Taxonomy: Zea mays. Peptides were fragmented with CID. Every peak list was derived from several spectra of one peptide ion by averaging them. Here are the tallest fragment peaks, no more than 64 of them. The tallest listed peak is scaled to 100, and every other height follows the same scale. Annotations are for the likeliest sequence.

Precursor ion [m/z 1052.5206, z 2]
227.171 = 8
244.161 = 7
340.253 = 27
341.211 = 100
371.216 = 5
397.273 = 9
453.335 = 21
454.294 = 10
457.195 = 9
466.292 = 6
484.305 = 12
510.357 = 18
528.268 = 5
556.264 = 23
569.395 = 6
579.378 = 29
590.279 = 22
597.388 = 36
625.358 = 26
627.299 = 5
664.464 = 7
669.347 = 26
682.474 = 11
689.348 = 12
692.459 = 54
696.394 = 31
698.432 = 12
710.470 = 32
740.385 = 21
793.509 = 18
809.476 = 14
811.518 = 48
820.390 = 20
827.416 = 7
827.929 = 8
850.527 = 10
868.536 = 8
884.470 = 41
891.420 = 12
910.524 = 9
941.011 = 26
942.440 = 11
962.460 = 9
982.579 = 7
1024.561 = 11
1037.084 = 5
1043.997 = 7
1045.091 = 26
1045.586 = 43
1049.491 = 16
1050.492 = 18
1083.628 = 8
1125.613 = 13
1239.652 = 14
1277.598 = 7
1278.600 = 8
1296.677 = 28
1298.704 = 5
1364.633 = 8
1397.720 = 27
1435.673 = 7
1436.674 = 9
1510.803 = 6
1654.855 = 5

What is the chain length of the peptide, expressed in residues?
A total of 22 residues.

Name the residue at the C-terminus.
The residue is arginine (R).

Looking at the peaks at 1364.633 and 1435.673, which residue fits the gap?
A gap of 71.040 fits alanine (A), residue mass 71.037.

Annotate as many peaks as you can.
m/z 590.279: y5+
m/z 689.348: y6+ +V
m/z 820.390: y7+ +M
m/z 891.420: y8+ +A
m/z 962.460: y9+ +A
m/z 1049.491: y10+ +S
m/z 1277.598: y12+ +DI
m/z 1364.633: y13+ +S
m/z 1435.673: y14+ +A
m/z 457.195: b6+
m/z 556.264: b7+ +V
m/z 669.347: b8+ +L
m/z 740.385: b9+ +A
m/z 827.416: b10+ +S
m/z 942.440: b11+ +D
m/z 528.268: a7+
m/z 1043.997: parent-NH3++
m/z 1050.492: y10+ isotope
m/z 1278.600: y12+ isotope
m/z 1436.674: y14+ isotope

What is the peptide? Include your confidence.
AAAGADVLASDISAAMVSEAQR, probability 0.99

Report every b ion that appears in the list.
b6, b7, b8, b9, b10 and b11.

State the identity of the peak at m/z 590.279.
The annotation at m/z 590.279 is y5+, which stands for the last 5 residues (SEAQR), charge 1+.

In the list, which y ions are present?
y5, y6, y7, y8, y9, y10, y12, y13 and y14.